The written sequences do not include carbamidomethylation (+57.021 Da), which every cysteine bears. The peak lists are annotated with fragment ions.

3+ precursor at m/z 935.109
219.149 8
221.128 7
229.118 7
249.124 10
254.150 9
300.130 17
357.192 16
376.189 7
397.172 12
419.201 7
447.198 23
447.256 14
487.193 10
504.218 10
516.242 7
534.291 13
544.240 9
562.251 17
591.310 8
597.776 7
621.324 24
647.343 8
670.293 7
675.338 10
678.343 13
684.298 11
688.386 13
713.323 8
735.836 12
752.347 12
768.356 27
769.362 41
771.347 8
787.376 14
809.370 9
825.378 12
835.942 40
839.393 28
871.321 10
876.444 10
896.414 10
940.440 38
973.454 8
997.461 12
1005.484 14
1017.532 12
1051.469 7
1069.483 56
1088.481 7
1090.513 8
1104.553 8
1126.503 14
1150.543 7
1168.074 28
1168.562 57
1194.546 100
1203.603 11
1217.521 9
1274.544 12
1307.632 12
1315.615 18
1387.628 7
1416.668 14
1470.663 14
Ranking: unidentified
Several fragments fit a peptide of similar m/z: EGIDFLPLICDYEER/2 at m/z 934.94, with b5 562.251, b6 675.338, y6 871.321, y9 1194.546, y10 1307.632

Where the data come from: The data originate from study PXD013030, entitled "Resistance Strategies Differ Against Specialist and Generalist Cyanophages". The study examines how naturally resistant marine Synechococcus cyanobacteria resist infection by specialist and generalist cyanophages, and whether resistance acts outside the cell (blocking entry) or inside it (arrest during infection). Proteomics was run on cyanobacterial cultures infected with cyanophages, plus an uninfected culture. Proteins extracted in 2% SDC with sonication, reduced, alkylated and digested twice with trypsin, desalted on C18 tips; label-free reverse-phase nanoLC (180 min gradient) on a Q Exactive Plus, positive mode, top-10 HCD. Recorded for this sample: organism: Synechococcus; treatment: cyanophage infection. Peptides were generated by digestion with trypsin. Note that fragmentation was by HCD.